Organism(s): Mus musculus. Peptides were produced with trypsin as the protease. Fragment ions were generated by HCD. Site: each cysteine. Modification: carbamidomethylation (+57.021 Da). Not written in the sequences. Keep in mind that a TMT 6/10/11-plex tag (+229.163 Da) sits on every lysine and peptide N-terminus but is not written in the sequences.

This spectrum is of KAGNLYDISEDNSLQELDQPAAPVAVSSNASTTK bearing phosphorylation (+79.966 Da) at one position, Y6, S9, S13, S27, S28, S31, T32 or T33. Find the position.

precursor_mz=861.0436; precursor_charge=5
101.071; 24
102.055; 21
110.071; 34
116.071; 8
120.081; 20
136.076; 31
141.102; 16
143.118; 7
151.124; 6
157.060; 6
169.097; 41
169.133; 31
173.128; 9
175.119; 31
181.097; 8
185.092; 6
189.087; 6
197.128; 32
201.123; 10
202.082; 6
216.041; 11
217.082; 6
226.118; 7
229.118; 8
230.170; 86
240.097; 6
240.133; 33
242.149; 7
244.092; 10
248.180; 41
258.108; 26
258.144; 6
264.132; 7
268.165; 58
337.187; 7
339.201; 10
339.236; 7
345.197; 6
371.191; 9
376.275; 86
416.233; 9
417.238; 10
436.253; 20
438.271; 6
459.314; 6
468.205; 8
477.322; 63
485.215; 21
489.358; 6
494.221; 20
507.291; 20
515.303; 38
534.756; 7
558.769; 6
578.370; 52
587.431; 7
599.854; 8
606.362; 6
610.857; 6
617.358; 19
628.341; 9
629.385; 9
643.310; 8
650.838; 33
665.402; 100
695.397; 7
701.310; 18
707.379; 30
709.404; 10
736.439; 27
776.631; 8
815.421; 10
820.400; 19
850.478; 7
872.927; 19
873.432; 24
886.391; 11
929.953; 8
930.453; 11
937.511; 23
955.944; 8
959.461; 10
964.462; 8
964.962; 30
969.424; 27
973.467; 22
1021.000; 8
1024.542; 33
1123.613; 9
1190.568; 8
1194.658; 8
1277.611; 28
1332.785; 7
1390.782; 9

It sits on Y6: KAGNLY[Phospho]DISEDNSLQELDQPAAPVAVSSNASTTK. Y6 accounts for b7++ at 650.838 and b8++ at 707.379, which S9 cannot do. Y6, not S13, is consistent with b7++ at 650.838, b8++ at 707.379 and b11++ at 872.927. A fit to b7++ at 650.838, b8++ at 707.379 and y8 at 1024.542 is obtained with Y6 and not with S27.

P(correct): 99%
Interpreted peaks: 101.071: immonium Q, 102.055: immonium E, 136.076: immonium Y, 216.041: immonium Y(ph), 230.170: cleaved tag, 240.133: internal PAA, 258.144: internal AVS, 268.165: internal APV, 337.187: internal PAAP, 339.201: internal AAPV, 371.191: internal LQE, 376.275: y1, 436.253: internal PAAPV, 459.314: y2-H2O, 477.322: y2, 507.291: internal PAAPVA, 578.370: y3, 587.431: b1, 650.838: b7++, 665.402: y4, 707.379: b8++, 736.439: y5, 815.421: b10++, 850.478: y6, 872.927: b11++, 873.432: b11++ 13C, 929.953: b12++, 930.453: b12++ 13C, 937.511: y7, 964.462: b13-H2O++, 964.962: b13-NH3++, 973.467: b13++, 1021.000: b14-H2O++, 1024.542: y8, 1123.613: y9, 1194.658: y10, 1390.782: y12